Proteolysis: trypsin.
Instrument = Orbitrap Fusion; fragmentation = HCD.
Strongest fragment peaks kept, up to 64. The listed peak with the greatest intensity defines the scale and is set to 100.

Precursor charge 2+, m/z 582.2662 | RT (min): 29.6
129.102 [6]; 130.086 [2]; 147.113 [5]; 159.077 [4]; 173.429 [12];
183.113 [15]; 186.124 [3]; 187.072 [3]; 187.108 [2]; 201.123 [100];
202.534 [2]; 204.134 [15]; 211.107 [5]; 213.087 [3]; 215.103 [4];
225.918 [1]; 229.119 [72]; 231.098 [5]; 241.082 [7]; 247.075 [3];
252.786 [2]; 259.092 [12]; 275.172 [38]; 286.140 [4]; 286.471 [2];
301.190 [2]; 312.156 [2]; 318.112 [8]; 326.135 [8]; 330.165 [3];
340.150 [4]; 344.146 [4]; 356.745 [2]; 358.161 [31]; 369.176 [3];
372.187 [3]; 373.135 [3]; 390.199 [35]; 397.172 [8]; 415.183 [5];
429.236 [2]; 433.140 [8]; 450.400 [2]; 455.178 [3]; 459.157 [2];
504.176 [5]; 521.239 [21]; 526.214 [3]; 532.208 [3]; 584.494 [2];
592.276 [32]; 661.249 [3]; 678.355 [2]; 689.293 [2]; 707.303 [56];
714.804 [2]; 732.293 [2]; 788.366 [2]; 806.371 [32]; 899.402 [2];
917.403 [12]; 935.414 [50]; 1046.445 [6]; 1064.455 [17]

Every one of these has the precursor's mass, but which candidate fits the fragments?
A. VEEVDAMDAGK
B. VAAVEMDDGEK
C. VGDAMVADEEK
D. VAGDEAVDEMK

A (VEEVDAMDAGK).

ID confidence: 99%
Peak labels:
201.123 → a2
229.119 → b2
707.303 → y7
935.414 → y9
275.172 → y3
390.199 → y4
592.276 → y6
806.371 → y8
358.161 → b3
521.239 → y5
1064.455 → y10
204.134 → y2
259.092 → internal-EE
917.403 → y9-H2O
433.140 → internal-DAMD
318.112 → internal-DAM
326.135 → internal-EVD-H2O
241.082 → internal-EE-H2O
129.102 → y1-H2O
1046.445 → y10-H2O
211.107 → b2-H2O
147.113 → y1
415.183 → internal-EVDA
231.098 → internal-EE-CO
340.150 → b3-H2O
344.146 → internal-EVD
215.103 → internal-VD
286.140 → internal-VDA
159.077 → internal-DA-CO
186.124 → y2-H2O
187.072 → internal-DA
330.165 → a3
247.075 → internal-MD
372.187 → y4-H2O
130.086 → y1-NH3
689.293 → y7-H2O
187.108 → y2-NH3
788.366 → y8-H2O